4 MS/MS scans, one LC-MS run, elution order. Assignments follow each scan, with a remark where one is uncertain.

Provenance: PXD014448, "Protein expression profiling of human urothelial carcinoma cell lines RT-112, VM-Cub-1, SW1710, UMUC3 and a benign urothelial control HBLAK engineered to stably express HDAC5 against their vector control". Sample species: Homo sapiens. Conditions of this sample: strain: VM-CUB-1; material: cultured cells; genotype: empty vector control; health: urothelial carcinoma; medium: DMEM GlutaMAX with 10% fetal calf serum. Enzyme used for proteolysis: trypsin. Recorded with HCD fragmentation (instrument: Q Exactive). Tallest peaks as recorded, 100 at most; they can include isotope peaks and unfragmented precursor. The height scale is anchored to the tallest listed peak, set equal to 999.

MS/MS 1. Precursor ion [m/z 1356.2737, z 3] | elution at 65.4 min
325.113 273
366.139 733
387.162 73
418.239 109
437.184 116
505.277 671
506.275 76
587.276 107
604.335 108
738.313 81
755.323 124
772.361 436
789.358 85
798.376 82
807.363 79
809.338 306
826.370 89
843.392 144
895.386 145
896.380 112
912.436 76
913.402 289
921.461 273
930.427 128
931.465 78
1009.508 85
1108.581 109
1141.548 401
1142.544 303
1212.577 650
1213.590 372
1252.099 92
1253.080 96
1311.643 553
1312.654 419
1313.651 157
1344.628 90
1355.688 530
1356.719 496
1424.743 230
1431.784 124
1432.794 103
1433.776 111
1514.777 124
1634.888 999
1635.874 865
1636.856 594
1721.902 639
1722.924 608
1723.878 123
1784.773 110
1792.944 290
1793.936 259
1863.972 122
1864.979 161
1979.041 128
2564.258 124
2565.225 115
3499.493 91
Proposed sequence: SEGLITSENEKC(cam)DHPAGGIHYEMC(cam)IEC(cam)PPTFSDKR as its M+2 isotope
How sure: 50%
Could also be: none
Peaks accounted for:
m/z 505.28: y4
m/z 913.40: b17++
m/z 418.24: y3

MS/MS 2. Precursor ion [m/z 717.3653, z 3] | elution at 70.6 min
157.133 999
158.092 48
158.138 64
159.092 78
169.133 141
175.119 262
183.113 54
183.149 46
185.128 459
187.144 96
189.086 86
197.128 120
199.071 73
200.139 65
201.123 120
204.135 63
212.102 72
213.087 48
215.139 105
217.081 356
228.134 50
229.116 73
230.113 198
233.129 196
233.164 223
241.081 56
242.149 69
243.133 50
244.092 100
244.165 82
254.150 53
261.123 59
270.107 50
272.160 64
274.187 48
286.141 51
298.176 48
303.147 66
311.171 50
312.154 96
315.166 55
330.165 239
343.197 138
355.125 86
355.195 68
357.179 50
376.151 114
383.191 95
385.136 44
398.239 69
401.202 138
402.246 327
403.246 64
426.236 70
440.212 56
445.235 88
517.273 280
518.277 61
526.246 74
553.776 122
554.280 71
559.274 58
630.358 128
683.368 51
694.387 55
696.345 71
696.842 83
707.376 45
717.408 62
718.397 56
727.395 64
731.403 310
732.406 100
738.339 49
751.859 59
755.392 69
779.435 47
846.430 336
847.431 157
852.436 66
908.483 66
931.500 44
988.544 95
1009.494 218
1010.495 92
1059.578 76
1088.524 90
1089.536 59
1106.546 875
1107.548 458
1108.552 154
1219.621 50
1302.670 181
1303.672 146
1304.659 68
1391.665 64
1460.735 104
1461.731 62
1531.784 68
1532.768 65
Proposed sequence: unidentified

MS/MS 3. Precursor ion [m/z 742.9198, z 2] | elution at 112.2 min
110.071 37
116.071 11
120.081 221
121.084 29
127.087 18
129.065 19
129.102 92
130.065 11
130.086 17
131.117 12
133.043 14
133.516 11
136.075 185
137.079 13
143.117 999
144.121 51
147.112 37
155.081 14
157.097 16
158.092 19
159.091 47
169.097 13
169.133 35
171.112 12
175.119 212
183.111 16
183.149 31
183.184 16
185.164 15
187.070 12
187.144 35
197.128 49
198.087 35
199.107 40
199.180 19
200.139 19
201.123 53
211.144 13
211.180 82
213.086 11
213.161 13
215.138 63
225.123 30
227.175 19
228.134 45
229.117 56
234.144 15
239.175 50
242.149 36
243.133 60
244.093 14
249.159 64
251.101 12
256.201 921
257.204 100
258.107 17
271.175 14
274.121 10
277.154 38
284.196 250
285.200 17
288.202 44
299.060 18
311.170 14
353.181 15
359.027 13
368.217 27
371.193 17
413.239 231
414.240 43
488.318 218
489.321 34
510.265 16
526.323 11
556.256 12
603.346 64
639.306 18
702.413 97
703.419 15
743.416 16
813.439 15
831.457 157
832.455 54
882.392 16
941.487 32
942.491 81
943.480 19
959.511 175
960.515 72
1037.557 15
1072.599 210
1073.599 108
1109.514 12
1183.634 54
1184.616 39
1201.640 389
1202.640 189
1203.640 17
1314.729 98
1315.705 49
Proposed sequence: (cam)-LLELQEVDSLLR
How sure: 80%
Could also be: none
Peaks accounted for:
m/z 143.12: a1
m/z 256.20: a2
m/z 1201.64: y10
m/z 284.20: b2
m/z 413.24: b3
m/z 488.32: y4
m/z 175.12: y1
m/z 1072.60: y9
m/z 1202.64: y10 isotope
m/z 959.51: y8
m/z 831.46: y7
m/z 1073.60: y9 isotope
m/z 257.20: a2 isotope
m/z 1314.73: y11
m/z 702.41: y6
m/z 942.49: y8-NH3
m/z 960.52: y8 isotope
m/z 603.35: y5
m/z 215.14: int LE-CO
m/z 243.13: int LE
m/z 229.12: int EV
m/z 1183.63: y10-H2O
m/z 832.46: y7 isotope
m/z 201.12: int SL
m/z 144.12: a1 isotope
m/z 288.20: y2
m/z 414.24: b3 isotope
m/z 1184.62: y10-NH3
m/z 242.15: int LQ
m/z 489.32: y4 isotope
m/z 225.12: int LE-H2O
m/z 158.09: y1-NH3
m/z 227.18: int LL
m/z 199.18: int LL-CO
m/z 285.20: b2 isotope
m/z 371.19: int ELQ
m/z 258.11: int QE
m/z 1203.64: y10 2nd isotope
m/z 183.11: int SL-H2O
m/z 703.42: y6 isotope
m/z 353.18: int ELQ-H2O
m/z 813.44: y7-H2O
m/z 271.18: y2-NH3
m/z 171.11: b1
m/z 526.32: b4

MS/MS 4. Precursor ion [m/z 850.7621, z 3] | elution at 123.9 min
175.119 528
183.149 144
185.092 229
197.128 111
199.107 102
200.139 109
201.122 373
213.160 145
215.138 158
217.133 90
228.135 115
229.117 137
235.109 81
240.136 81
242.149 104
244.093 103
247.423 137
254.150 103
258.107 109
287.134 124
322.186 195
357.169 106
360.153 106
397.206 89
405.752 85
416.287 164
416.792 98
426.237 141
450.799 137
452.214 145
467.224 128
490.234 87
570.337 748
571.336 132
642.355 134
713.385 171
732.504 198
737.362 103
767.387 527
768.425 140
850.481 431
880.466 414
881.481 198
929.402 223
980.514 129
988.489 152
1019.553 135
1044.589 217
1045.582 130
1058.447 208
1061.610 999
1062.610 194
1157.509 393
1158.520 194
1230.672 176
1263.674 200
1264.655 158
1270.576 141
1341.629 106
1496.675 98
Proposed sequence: AHLSMVQIITGQLVESFDEEFR as its M+1 isotope
How sure: 90%
Could also be: none
Modified residues: none; Chemical formula: C113H177N29O36S; Order not fixed by the main ion series: A1-L3, S4-Q7, I9-Q12, S16-F21
Peaks accounted for:
m/z 175.12: y1
m/z 767.39: b7
m/z 880.47: b8
m/z 1157.51: y9
m/z 929.40: y7
m/z 1058.45: y8
m/z 322.19: b3
m/z 1158.52: y9 isotope
m/z 1270.58: y10
m/z 287.13: int TGQ